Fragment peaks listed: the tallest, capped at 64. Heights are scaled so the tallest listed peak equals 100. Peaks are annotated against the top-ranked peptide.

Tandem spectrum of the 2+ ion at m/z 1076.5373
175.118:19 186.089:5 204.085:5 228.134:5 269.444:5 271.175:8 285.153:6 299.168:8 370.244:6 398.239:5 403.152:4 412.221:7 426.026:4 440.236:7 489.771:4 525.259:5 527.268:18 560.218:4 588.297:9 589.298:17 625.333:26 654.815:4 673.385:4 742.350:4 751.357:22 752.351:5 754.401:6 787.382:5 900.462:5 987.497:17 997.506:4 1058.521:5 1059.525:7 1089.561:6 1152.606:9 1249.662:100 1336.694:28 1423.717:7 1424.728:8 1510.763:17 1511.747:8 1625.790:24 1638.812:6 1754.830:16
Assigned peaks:
175.118	y1
440.236	y4
527.268	y5
754.401	y7
1152.606	y11
1249.662	y12
625.333	y12(2+)
1336.694	y13
1423.717	y14
1510.763	y15
1754.830	y17
228.134	b3
299.168	b4
398.239	b5
1625.790	b17
271.175	a4
370.244	a5
186.089	internal GGA
285.153	internal GGAV
1424.728	y14 13C
Proposed sequence: LGGAVEDSSSPPSTLNLSGAHR
Estimated confidence: near certain
Also possible: nothing close
Elemental formula: C89H146N28O34 | Monoisotopic mass: 2151.0556 Da | Bond coverage: 12 of 21 | Source protein: Caytaxin (Atcay, Q8BHE3) | Position in protein: 37-58 | Species: Mus musculus | Measured neutral mass: 2151.060 Da

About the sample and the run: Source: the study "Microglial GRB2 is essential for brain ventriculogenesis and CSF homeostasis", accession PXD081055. The sample is from Mus musculus. Recorded for this sample: material: whole brain; genotype: wild type (Grb2 fl/fl control). Enzyme: trypsin. Tandem mass spectra were obtained on Q Exactive Plus by means of HCD fragmentation.